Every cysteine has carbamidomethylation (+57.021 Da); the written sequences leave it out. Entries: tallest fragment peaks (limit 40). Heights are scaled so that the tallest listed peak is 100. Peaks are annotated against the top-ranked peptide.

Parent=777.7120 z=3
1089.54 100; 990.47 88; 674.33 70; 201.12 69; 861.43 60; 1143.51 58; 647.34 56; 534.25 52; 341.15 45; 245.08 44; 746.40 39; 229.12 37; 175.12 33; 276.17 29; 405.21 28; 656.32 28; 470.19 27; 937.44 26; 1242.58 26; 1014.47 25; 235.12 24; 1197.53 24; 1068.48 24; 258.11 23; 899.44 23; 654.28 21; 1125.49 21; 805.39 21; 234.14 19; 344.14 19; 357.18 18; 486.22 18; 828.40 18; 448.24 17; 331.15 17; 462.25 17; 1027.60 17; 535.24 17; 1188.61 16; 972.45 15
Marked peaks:
  1089.54 y9
  990.47 y8
  674.33 b6
  201.12 int EV-CO
  861.43 y7
  1143.51 b11
  647.34 y5
  534.25 y4
  341.15 int DPGA
  245.08 int DE
  746.40 y6
  229.12 int EV
  175.12 y1
  276.17 y2
  405.21 y3
  656.32 b6-H2O
  470.19 int PGADE
  1242.58 b12
  1014.47 b10
  235.12 b2
  899.44 b9
  344.14 int DEV
  828.40 b8
  331.15 b3-H2O
  462.25 b4
  1188.61 y10
Leading candidate: HPNLPDPGADEVVEDVIEETR
Assignment confidence: very high, 99%
Precursor error: +4.9 ppm; Share of listed intensity explained: 79%; Neutral mass: 2330.114 Da; Order not shown by the fragments: H1-P2, N3-L4, P5-D6, P7-G8

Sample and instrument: The digest was prepared with trypsin. Fragmentation: HCD.